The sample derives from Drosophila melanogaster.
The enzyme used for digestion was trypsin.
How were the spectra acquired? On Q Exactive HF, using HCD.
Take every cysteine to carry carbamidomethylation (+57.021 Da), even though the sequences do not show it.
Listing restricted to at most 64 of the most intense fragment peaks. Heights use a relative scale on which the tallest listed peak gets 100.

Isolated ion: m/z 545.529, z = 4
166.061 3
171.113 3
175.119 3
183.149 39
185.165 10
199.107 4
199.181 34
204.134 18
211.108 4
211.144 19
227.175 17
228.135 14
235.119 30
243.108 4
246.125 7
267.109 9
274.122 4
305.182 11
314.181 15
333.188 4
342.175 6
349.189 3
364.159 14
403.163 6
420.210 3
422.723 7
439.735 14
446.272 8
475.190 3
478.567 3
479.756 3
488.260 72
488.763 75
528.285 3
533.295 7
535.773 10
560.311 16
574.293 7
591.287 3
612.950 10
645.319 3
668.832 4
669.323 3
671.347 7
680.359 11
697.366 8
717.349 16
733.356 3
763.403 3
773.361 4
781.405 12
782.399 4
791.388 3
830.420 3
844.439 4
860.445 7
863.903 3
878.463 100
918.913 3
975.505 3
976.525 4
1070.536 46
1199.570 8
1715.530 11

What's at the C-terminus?
Arginine, i.e. R.

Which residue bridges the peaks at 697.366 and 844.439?
The residue mass of phenylalanine (F) is 147.068, which matches the gap of 147.073.

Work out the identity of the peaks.
175.119: y1, 333.188: y3, 446.272: y4, 560.311: y5, 697.366: y6, 349.189: y6^2, 844.439: y7, 422.723: y7^2, 1070.536: y9, 535.773: y9^2, 1199.570: y10, 668.832: y11^2, 717.349: y12^2, 478.567: y12^3, 227.175: b2, 645.319: b16^3, 591.287: y10-H2O^2, 773.361: y13-NH3^2, 918.913: y15-NH3^2, 733.356: b12-NH3^2, 199.181: a2, 364.159: internal EPH

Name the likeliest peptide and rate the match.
{"LLVQYEPHEPEFHNISAR": "almost certain, 99%"}
Looks chimeric with: LPPTFLDASK, 2+, precursor 544.80. Ions: 211.144: b2, 305.182: y3, 420.210: y4, 533.295: y5, 680.359: y6, 781.405: y7, 878.463: y8